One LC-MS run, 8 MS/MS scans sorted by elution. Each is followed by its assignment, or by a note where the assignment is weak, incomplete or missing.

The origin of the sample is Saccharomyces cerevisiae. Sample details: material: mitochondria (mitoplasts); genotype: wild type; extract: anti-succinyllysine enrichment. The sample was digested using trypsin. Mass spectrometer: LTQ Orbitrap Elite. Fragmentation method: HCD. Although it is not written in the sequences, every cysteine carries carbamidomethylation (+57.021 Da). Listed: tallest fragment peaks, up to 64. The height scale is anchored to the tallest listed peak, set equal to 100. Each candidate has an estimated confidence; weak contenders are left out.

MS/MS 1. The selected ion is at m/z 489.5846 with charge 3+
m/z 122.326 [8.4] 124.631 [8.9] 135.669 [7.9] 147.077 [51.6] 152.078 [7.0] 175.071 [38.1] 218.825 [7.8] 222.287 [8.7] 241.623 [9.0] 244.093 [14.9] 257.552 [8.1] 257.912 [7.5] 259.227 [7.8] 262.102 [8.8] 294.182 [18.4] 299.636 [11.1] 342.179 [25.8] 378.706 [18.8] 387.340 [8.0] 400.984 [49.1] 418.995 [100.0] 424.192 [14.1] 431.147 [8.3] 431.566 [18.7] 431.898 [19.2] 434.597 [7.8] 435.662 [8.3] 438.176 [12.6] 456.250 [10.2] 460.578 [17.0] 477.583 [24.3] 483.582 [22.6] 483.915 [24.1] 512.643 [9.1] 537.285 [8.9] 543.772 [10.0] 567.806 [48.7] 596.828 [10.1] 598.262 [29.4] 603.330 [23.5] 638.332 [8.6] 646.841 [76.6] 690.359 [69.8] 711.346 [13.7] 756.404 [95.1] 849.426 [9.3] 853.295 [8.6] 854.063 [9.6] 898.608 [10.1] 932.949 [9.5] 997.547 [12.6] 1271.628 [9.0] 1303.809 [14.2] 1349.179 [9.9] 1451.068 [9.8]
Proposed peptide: SSSAHQIPK[Succinyl]HFK
Confidence: low, 55%
Next best: SSSAHQIPKHFK[Succinyl], very low, 35%
The doubt is over which residue is modified.
From protein: Enoyl-[acyl-carrier-protein] reductase, mitochondrial (ETR1, P38071)
Taxon: Saccharomyces cerevisiae
Peak labels for the first candidate:
m/z 122.326 [8.4](unassigned) 124.631 [8.9](unassigned) 135.669 [7.9](unassigned) 147.077 [51.6](a2) 152.078 [7.0](unassigned) 175.071 [38.1](b2) 218.825 [7.8](unassigned) 222.287 [8.7](unassigned) 241.623 [9.0](unassigned) 244.093 [14.9](b3-H2O) 257.552 [8.1](unassigned) 257.912 [7.5](unassigned) 259.227 [7.8](unassigned) 262.102 [8.8](b3) 294.182 [18.4](y2) 299.636 [11.1](b6^2) 342.179 [25.8](unassigned) 378.706 [18.8](y5^2) 387.340 [8.0](unassigned) 400.984 [49.1](unassigned) 418.995 [100.0](unassigned) 424.192 [14.1](int SAHQ) 431.147 [8.3](unassigned) 431.566 [18.7](y10^3) 431.898 [19.2](y10^3+i) 434.597 [7.8](unassigned) 435.662 [8.3](unassigned) 438.176 [12.6](unassigned) 456.250 [10.2](unassigned) 460.578 [17.0](unassigned) 477.583 [24.3](unassigned) 483.582 [22.6](prec-H2O^3) 483.915 [24.1](prec-H2O^3+i) 512.643 [9.1](unassigned) 537.285 [8.9](unassigned) 543.772 [10.0](unassigned) 567.806 [48.7](y8^2) 596.828 [10.1](unassigned) 598.262 [29.4](b6) 603.330 [23.5](y9^2) 638.332 [8.6](y10-NH3^2) 646.841 [76.6](y10^2) 690.359 [69.8](y11^2) 711.346 [13.7](b7) 756.404 [95.1](y5) 849.426 [9.3](unassigned) 853.295 [8.6](unassigned) 854.063 [9.6](unassigned) 898.608 [10.1](unassigned) 932.949 [9.5](unassigned) 997.547 [12.6](y7) 1271.628 [9.0](unassigned) 1303.809 [14.2](unassigned) 1349.179 [9.9](unassigned) 1451.068 [9.8](unassigned)

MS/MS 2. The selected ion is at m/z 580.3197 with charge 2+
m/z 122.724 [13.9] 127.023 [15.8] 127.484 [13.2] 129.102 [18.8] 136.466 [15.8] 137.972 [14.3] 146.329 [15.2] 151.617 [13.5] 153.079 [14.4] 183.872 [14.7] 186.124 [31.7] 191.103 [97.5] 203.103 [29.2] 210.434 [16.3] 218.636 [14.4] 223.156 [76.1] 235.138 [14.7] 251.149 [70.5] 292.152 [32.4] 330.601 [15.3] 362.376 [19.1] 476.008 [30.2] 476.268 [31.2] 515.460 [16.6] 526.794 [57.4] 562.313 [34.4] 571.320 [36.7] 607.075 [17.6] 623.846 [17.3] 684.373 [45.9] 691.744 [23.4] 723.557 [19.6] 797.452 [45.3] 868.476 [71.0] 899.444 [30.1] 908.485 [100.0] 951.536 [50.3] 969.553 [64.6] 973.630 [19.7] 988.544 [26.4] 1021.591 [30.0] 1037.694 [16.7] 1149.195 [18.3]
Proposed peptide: GKPNSTVLATTA
Confidence: medium, 75%
Peak labels:
m/z 122.724 [13.9](unassigned) 127.023 [15.8](unassigned) 127.484 [13.2](unassigned) 129.102 [18.8](unassigned) 136.466 [15.8](unassigned) 137.972 [14.3](unassigned) 146.329 [15.2](unassigned) 151.617 [13.5](unassigned) 153.079 [14.4](unassigned) 183.872 [14.7](unassigned) 186.124 [31.7](b2) 191.103 [97.5](y2) 203.103 [29.2](int TT) 210.434 [16.3](unassigned) 218.636 [14.4](unassigned) 223.156 [76.1](unassigned) 235.138 [14.7](unassigned) 251.149 [70.5](unassigned) 292.152 [32.4](y3) 330.601 [15.3](unassigned) 362.376 [19.1](unassigned) 476.008 [30.2](unassigned) 476.268 [31.2](y5) 515.460 [16.6](unassigned) 526.794 [57.4](b11-H2O^2) 562.313 [34.4](unassigned) 571.320 [36.7](prec-H2O^2) 607.075 [17.6](unassigned) 623.846 [17.3](unassigned) 684.373 [45.9](b7) 691.744 [23.4](unassigned) 723.557 [19.6](unassigned) 797.452 [45.3](b8) 868.476 [71.0](b9) 899.444 [30.1](unassigned) 908.485 [100.0](unassigned) 951.536 [50.3](b10-H2O) 969.553 [64.6](b10) 973.630 [19.7](unassigned) 988.544 [26.4](unassigned) 1021.591 [30.0](unassigned) 1037.694 [16.7](unassigned) 1149.195 [18.3](unassigned)

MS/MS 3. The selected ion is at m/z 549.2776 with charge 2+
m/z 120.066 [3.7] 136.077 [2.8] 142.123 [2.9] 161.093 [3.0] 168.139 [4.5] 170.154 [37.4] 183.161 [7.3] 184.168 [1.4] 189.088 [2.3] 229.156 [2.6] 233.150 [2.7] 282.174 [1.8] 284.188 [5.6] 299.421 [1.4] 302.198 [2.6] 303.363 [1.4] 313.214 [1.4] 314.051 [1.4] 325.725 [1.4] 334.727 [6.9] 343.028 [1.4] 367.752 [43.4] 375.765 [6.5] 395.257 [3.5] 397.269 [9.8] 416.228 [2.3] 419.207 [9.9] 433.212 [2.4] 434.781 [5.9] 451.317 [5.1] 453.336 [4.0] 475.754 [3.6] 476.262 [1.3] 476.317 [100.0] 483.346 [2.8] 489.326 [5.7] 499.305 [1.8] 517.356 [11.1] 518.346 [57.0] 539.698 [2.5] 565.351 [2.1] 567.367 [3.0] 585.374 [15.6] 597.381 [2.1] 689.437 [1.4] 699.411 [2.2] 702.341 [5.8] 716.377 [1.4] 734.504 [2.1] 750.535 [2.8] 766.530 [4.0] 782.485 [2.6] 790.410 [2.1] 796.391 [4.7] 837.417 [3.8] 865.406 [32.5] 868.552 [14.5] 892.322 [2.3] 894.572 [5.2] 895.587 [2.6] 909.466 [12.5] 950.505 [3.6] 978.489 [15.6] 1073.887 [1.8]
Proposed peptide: STLDREYIT
Confidence: fairly high, 95%
Molecular formula: C47H76N12O18
Mass error: +0.5 ppm
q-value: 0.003
From protein: Cytochrome b-c1 complex subunit 2, mitochondrial (QCR2, P07257)
Taxon: Saccharomyces cerevisiae
Peptide ends: one end was not made by the enzyme
Residues whose order the peaks leave open: S1-T2, D4-E6
Peak labels:
m/z 120.066 [3.7](y1) 136.077 [2.8](immonium Y) 142.123 [2.9](unassigned) 161.093 [3.0](a2) 168.139 [4.5](unassigned) 170.154 [37.4](unassigned) 183.161 [7.3](unassigned) 184.168 [1.4](unassigned) 189.088 [2.3](b2) 229.156 [2.6](unassigned) 233.150 [2.7](y2) 282.174 [1.8](unassigned) 284.188 [5.6](unassigned) 299.421 [1.4](unassigned) 302.198 [2.6](unassigned) 303.363 [1.4](unassigned) 313.214 [1.4](unassigned) 314.051 [1.4](unassigned) 325.725 [1.4](unassigned) 334.727 [6.9](unassigned) 343.028 [1.4](unassigned) 367.752 [43.4](unassigned) 375.765 [6.5](unassigned) 395.257 [3.5](unassigned) 397.269 [9.8](unassigned) 416.228 [2.3](unassigned) 419.207 [9.9](unassigned) 433.212 [2.4](b7^2) 434.781 [5.9](unassigned) 451.317 [5.1](unassigned) 453.336 [4.0](unassigned) 475.754 [3.6](unassigned) 476.262 [1.3](unassigned) 476.317 [100.0](unassigned) 483.346 [2.8](unassigned) 489.326 [5.7](unassigned) 499.305 [1.8](unassigned) 517.356 [11.1](unassigned) 518.346 [57.0](unassigned) 539.698 [2.5](unassigned) 565.351 [2.1](unassigned) 567.367 [3.0](unassigned) 585.374 [15.6](unassigned) 597.381 [2.1](unassigned) 689.437 [1.4](unassigned) 699.411 [2.2](unassigned) 702.341 [5.8](b6) 716.377 [1.4](unassigned) 734.504 [2.1](unassigned) 750.535 [2.8](unassigned) 766.530 [4.0](unassigned) 782.485 [2.6](unassigned) 790.410 [2.1](unassigned) 796.391 [4.7](y6) 837.417 [3.8](a7) 865.406 [32.5](b7) 868.552 [14.5](unassigned) 892.322 [2.3](unassigned) 894.572 [5.2](unassigned) 895.587 [2.6](unassigned) 909.466 [12.5](y7) 950.505 [3.6](unassigned) 978.489 [15.6](b8) 1073.887 [1.8](unassigned)

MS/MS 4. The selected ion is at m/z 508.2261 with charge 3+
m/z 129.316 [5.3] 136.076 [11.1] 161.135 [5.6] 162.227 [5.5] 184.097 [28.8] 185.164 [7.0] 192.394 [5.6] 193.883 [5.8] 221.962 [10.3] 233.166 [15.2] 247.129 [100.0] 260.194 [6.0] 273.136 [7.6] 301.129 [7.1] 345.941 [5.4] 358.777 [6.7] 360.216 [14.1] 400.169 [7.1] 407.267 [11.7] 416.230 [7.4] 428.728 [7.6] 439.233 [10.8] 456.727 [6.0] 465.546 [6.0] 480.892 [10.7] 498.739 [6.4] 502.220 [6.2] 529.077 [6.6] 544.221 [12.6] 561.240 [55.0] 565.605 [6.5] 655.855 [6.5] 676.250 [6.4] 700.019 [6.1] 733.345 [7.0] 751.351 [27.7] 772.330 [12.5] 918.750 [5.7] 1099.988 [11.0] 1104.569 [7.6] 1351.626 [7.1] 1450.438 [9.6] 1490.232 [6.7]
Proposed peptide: HYEGGK[Succinyl]M[Oxidation]TSHLF
Confidence: low, 40%
Peak labels:
m/z 129.316 [5.3](unassigned) 136.076 [11.1](immonium Y) 161.135 [5.6](unassigned) 162.227 [5.5](unassigned) 184.097 [28.8](unassigned) 185.164 [7.0](unassigned) 192.394 [5.6](unassigned) 193.883 [5.8](unassigned) 221.962 [10.3](unassigned) 233.166 [15.2](unassigned) 247.129 [100.0](unassigned) 260.194 [6.0](unassigned) 273.136 [7.6](a2) 301.129 [7.1](b2) 345.941 [5.4](unassigned) 358.777 [6.7](unassigned) 360.216 [14.1](unassigned) 400.169 [7.1](unassigned) 407.267 [11.7](unassigned) 416.230 [7.4](y3) 428.728 [7.6](unassigned) 439.233 [10.8](unassigned) 456.727 [6.0](unassigned) 465.546 [6.0](unassigned) 480.892 [10.7](unassigned) 498.739 [6.4](unassigned) 502.220 [6.2](prec-H2O^3) 529.077 [6.6](unassigned) 544.221 [12.6](b5) 561.240 [55.0](unassigned) 565.605 [6.5](unassigned) 655.855 [6.5](unassigned) 676.250 [6.4](unassigned) 700.019 [6.1](unassigned) 733.345 [7.0](y6-H2O) 751.351 [27.7](y6) 772.330 [12.5](b6) 918.750 [5.7](unassigned) 1099.988 [11.0](unassigned) 1104.569 [7.6](unassigned) 1351.626 [7.1](unassigned) 1450.438 [9.6](unassigned) 1490.232 [6.7](unassigned)

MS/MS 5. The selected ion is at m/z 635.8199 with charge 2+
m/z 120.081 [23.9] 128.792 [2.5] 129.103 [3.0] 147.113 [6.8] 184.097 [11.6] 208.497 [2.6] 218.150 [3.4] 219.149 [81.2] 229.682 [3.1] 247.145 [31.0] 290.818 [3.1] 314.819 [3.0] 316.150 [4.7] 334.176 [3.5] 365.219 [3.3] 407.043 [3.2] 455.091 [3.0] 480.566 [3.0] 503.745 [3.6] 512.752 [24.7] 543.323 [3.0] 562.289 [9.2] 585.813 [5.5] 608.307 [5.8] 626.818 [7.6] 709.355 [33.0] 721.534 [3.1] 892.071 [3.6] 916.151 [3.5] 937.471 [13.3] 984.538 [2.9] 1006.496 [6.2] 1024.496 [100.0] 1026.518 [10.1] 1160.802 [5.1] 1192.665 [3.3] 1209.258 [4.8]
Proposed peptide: FVSK[Succinyl]TQDFAK
Confidence: fairly high, 90%
Molecular formula: C58H87N13O19
Mass error: +0.9 ppm
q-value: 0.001
From protein: Mitochondrial outer membrane protein OM14 (OM14, P38325)
Taxon: Saccharomyces cerevisiae
Peptide ends: one end was not made by the enzyme
Residues whose order the peaks leave open: F1-V2, Q6-D7
Peak labels:
m/z 120.081 [23.9](immonium F) 128.792 [2.5](unassigned) 129.103 [3.0](y1-H2O) 147.113 [6.8](y1) 184.097 [11.6](unassigned) 208.497 [2.6](unassigned) 218.150 [3.4](y2) 219.149 [81.2](a2) 229.682 [3.1](unassigned) 247.145 [31.0](b2) 290.818 [3.1](unassigned) 314.819 [3.0](unassigned) 316.150 [4.7](int SK[Succinyl]) 334.176 [3.5](b3) 365.219 [3.3](y3) 407.043 [3.2](unassigned) 455.091 [3.0](unassigned) 480.566 [3.0](unassigned) 503.745 [3.6](y8-H2O^2) 512.752 [24.7](y8^2) 543.323 [3.0](unassigned) 562.289 [9.2](b4) 585.813 [5.5](unassigned) 608.307 [5.8](y5) 626.818 [7.6](prec-H2O^2) 709.355 [33.0](y6) 721.534 [3.1](unassigned) 892.071 [3.6](unassigned) 916.151 [3.5](unassigned) 937.471 [13.3](y7) 984.538 [2.9](unassigned) 1006.496 [6.2](y8-H2O) 1024.496 [100.0](y8) 1026.518 [10.1](unassigned) 1160.802 [5.1](unassigned) 1192.665 [3.3](unassigned) 1209.258 [4.8](unassigned)

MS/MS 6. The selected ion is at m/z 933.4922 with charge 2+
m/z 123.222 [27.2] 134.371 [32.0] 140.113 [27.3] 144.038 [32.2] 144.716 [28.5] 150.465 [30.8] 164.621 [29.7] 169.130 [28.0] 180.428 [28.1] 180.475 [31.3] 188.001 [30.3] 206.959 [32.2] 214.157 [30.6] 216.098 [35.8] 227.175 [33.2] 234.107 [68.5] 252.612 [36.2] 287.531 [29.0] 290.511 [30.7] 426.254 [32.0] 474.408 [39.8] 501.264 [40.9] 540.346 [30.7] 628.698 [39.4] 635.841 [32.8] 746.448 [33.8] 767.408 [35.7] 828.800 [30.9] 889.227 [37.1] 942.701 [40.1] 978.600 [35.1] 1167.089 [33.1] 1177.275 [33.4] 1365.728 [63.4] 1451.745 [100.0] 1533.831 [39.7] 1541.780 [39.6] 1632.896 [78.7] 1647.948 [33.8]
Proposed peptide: LLTSPPAVHSFNTPAVQS
Confidence: fairly high, 85%
Molecular formula: C84H132N22O26
Mass error: +0.8 ppm
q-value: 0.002
From protein: Cytochrome c oxidase subunit 1 (COX1, P00401)
Taxon: Saccharomyces cerevisiae
Peptide ends: one end was not made by the enzyme
Residues whose order the peaks leave open: T3-S4, P5-T13, P14-A15, Q17-S18
Peak labels:
m/z 123.222 [27.2](unassigned) 134.371 [32.0](unassigned) 140.113 [27.3](unassigned) 144.038 [32.2](unassigned) 144.716 [28.5](unassigned) 150.465 [30.8](unassigned) 164.621 [29.7](unassigned) 169.130 [28.0](unassigned) 180.428 [28.1](unassigned) 180.475 [31.3](unassigned) 188.001 [30.3](unassigned) 206.959 [32.2](unassigned) 214.157 [30.6](unassigned) 216.098 [35.8](y2-H2O) 227.175 [33.2](b2) 234.107 [68.5](y2) 252.612 [36.2](unassigned) 287.531 [29.0](unassigned) 290.511 [30.7](unassigned) 426.254 [32.0](unassigned) 474.408 [39.8](unassigned) 501.264 [40.9](y5) 540.346 [30.7](unassigned) 628.698 [39.4](unassigned) 635.841 [32.8](unassigned) 746.448 [33.8](unassigned) 767.408 [35.7](b15^2) 828.800 [30.9](unassigned) 889.227 [37.1](unassigned) 942.701 [40.1](unassigned) 978.600 [35.1](unassigned) 1167.089 [33.1](unassigned) 1177.275 [33.4](unassigned) 1365.728 [63.4](b13) 1451.745 [100.0](y14) 1533.831 [39.7](b15) 1541.780 [39.6](unassigned) 1632.896 [78.7](b16) 1647.948 [33.8](unassigned)

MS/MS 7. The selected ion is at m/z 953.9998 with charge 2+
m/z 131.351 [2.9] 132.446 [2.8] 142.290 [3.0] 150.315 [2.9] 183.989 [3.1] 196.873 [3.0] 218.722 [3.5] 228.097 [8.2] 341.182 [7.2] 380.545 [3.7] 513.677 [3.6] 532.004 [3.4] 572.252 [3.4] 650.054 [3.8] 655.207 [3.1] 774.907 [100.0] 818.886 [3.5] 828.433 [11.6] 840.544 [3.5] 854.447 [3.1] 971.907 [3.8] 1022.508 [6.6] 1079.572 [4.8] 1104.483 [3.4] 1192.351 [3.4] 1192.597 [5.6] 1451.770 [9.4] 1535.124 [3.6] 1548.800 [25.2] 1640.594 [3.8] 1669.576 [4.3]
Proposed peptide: ASSLPPNALK[Succinyl]PAFGPPDK
Confidence: very low, 20%
Next best: ASSLPPNALKPAFGPPDK[Succinyl], very low, 20%
The doubt is over which residue is modified.
Peak labels for the first candidate:
m/z 131.351 [2.9](unassigned) 132.446 [2.8](unassigned) 142.290 [3.0](unassigned) 150.315 [2.9](unassigned) 183.989 [3.1](unassigned) 196.873 [3.0](unassigned) 218.722 [3.5](unassigned) 228.097 [8.2](b3-H2O) 341.182 [7.2](b4-H2O) 380.545 [3.7](unassigned) 513.677 [3.6](unassigned) 532.004 [3.4](unassigned) 572.252 [3.4](unassigned) 650.054 [3.8](unassigned) 655.207 [3.1](unassigned) 774.907 [100.0](b15^2) 818.886 [3.5](unassigned) 828.433 [11.6](y8) 840.544 [3.5](unassigned) 854.447 [3.1](unassigned) 971.907 [3.8](unassigned) 1022.508 [6.6](unassigned) 1079.572 [4.8](b10) 1104.483 [3.4](unassigned) 1192.351 [3.4](unassigned) 1192.597 [5.6](unassigned) 1451.770 [9.4](b14) 1535.124 [3.6](unassigned) 1548.800 [25.2](b15) 1640.594 [3.8](unassigned) 1669.576 [4.3](unassigned)

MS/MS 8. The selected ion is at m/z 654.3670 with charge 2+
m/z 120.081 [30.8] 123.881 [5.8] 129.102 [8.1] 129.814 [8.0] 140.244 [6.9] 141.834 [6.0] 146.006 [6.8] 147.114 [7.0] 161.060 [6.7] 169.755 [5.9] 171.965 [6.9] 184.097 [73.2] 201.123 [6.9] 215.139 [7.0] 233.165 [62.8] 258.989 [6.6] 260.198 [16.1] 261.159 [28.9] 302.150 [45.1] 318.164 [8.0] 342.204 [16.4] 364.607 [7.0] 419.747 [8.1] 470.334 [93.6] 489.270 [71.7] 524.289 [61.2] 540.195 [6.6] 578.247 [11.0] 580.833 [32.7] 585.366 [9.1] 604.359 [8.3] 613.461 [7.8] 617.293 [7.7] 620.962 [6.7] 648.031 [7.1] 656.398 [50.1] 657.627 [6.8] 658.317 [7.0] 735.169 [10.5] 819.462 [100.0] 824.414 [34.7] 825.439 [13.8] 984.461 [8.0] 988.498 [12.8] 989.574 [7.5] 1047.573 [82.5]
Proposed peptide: FLK[Succinyl]YADPLLK
Confidence: fairly high, 90%
Molecular formula: C64H98N12O17
Mass error: +1.6 ppm
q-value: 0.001
From protein: Mitochondrial inner membrane m-AAA protease component YTA10 (AFG3, P39925)
Taxon: Saccharomyces cerevisiae
Peptide ends: one end was not made by the enzyme
Residues whose order the peaks leave open: P7-L8
Peak labels:
m/z 120.081 [30.8](immonium F) 123.881 [5.8](unassigned) 129.102 [8.1](y1-H2O) 129.814 [8.0](unassigned) 140.244 [6.9](unassigned) 141.834 [6.0](unassigned) 146.006 [6.8](unassigned) 147.114 [7.0](y1) 161.060 [6.7](unassigned) 169.755 [5.9](unassigned) 171.965 [6.9](unassigned) 184.097 [73.2](unassigned) 201.123 [6.9](unassigned) 215.139 [7.0](unassigned) 233.165 [62.8](a2) 258.989 [6.6](unassigned) 260.198 [16.1](y2) 261.159 [28.9](b2) 302.150 [45.1](unassigned) 318.164 [8.0](unassigned) 342.204 [16.4](int LK[Succinyl]) 364.607 [7.0](unassigned) 419.747 [8.1](unassigned) 470.334 [93.6](y4) 489.270 [71.7](b3) 524.289 [61.2](y8^2) 540.195 [6.6](unassigned) 578.247 [11.0](int K[Succinyl]YAD) 580.833 [32.7](y9^2) 585.366 [9.1](y5) 604.359 [8.3](unassigned) 613.461 [7.8](unassigned) 617.293 [7.7](unassigned) 620.962 [6.7](unassigned) 648.031 [7.1](unassigned) 656.398 [50.1](y6) 657.627 [6.8](unassigned) 658.317 [7.0](unassigned) 735.169 [10.5](unassigned) 819.462 [100.0](y7) 824.414 [34.7](unassigned) 825.439 [13.8](unassigned) 984.461 [8.0](unassigned) 988.498 [12.8](unassigned) 989.574 [7.5](unassigned) 1047.573 [82.5](y8)